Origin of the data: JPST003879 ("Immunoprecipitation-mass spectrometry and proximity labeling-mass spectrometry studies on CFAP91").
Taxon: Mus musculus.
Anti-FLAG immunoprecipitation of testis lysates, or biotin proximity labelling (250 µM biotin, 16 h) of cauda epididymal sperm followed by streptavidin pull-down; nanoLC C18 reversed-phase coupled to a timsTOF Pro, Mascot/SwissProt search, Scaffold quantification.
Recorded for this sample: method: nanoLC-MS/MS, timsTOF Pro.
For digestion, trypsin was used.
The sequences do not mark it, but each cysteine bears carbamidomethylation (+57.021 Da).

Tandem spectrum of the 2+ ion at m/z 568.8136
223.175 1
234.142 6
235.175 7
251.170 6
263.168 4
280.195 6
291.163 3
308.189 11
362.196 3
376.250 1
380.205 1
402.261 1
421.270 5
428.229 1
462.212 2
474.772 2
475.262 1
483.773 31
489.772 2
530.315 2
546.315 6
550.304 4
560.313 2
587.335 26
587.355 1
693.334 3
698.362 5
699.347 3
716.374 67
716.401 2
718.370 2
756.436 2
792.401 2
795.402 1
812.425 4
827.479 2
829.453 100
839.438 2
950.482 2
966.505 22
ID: GLHELGAGARR
Chance of being right: 75%
Lower-ranked matches: GLHLEGAGARR (prob. 15%)
Fragment assignments under the best match:
* 402.261 = y3
* 483.773 = y9^2
* 530.315 = y5
* 550.304 = b5
* 560.313 = precursor-NH3^2
* 587.335 = y6
* 812.425 = y8-NH3
* 829.453 = y8
* 966.505 = y9